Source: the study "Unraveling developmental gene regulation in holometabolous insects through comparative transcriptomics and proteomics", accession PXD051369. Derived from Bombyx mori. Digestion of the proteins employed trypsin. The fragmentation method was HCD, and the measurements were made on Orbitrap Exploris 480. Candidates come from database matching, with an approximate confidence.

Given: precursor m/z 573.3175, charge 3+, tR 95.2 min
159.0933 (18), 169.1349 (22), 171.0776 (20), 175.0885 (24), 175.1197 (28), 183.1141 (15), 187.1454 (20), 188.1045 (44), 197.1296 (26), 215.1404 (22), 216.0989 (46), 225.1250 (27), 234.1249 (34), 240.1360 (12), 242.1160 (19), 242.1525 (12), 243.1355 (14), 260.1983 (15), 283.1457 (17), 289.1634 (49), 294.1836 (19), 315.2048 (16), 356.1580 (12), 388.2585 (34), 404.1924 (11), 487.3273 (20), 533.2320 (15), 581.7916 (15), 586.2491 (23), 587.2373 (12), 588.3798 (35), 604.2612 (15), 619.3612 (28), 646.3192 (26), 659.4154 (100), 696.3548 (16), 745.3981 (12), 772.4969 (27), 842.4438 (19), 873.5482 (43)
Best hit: NTSATELQTIATVGALK
Probability correct: 99%
Formula: C73H128N20O27; Matched intensity: 56%; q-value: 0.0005; Source protein: Putative acetyl transferase (Bmat1, C6L8Q2); Species: Bombyx mori; Precursor neutral mass: 1716.931 Da; Order taken from the database: N1-T2, S3-E6, L7-Q8, G14-A15, L16-K17
Assignments: 260.1983 (y2), 388.2585 (y4), 487.3273 (y5), 588.3798 (y6), 659.4154 (y7), 772.4969 (y8), 873.5482 (y9), 216.0989 (b2), 604.2612 (b6), 356.1580 (b4-H2O), 586.2491 (b6-H2O), 587.2373 (b6-NH3), 188.1045 (a2), 187.1454 (int. TI-CO), 197.1296 (int. TI-H2O), 215.1404 (int. TI), 225.1250 (int. EL-H2O), 242.1525 (int. LQ), 243.1355 (int. EL)